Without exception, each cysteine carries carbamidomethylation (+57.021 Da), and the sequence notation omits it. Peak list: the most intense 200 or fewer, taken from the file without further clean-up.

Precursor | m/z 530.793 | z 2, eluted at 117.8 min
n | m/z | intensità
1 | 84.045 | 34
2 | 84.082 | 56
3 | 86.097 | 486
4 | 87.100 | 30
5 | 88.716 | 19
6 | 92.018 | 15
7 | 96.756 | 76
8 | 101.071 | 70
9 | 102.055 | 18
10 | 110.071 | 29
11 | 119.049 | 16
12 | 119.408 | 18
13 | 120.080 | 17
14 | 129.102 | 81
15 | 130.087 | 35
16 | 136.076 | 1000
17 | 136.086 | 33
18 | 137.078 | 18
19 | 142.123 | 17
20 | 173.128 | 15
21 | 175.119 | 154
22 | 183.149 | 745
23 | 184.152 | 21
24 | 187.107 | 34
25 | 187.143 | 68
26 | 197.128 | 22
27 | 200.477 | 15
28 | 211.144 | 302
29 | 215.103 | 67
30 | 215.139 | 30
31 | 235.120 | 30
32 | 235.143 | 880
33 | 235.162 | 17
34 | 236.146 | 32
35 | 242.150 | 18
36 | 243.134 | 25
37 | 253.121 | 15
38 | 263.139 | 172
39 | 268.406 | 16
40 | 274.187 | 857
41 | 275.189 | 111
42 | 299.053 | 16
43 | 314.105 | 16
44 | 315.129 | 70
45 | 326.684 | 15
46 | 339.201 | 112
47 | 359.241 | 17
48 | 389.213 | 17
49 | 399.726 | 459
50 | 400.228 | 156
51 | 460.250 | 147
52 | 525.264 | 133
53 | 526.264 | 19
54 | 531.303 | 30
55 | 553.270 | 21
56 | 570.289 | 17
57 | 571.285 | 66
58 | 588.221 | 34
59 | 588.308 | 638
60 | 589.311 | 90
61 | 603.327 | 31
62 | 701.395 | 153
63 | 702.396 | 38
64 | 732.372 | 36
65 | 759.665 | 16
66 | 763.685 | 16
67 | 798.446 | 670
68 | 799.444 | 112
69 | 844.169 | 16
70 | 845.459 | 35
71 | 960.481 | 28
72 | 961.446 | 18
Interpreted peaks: immonium Q-NH3 = 84.05; immonium L/I = 86.10; immonium L/I isotope = 87.10; immonium Q = 101.07; immonium Y = 136.08; immonium Y isotope = 137.08; y1 = 175.12; internal PI-CO = 183.15; internal PI-CO isotope = 184.15; internal DV-CO = 187.11; internal PI = 211.14; internal DV = 215.10; a2 = 235.14; a2 isotope = 236.15; internal IQ = 242.15; b2 = 263.14; y2 = 274.19; y2 isotope = 275.19; internal QAD = 315.13; internal PIQ = 339.20; y3 = 389.21; y7++ = 399.73; y7++ isotope = 400.23; y4 = 460.25; internal PIQAD = 525.26; internal PIQAD isotope = 526.26; y5-NH3 = 571.29; y5 = 588.31; y5 isotope = 589.31; y6 = 701.40; y6 isotope = 702.40; y7 = 798.45; y7 isotope = 799.44
Proposed peptide: VYPIQADVR
Chance of being right: 99%
Other candidates: none found
Modifications: none
Molecular formula: C48H77N13O14
Share of listed intensity explained: 88%
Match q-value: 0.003
Neutral mass: 1059.571 Da
Residues whose order the peaks leave open: V1-Y2

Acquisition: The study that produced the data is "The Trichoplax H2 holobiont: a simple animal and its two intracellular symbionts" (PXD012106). The sample under study is from Trichoplax sp. H2. Conditions of this sample: material: whole animals. Proteins were cut into peptides with trypsin. Instrument: Q Exactive; fragmentation: HCD.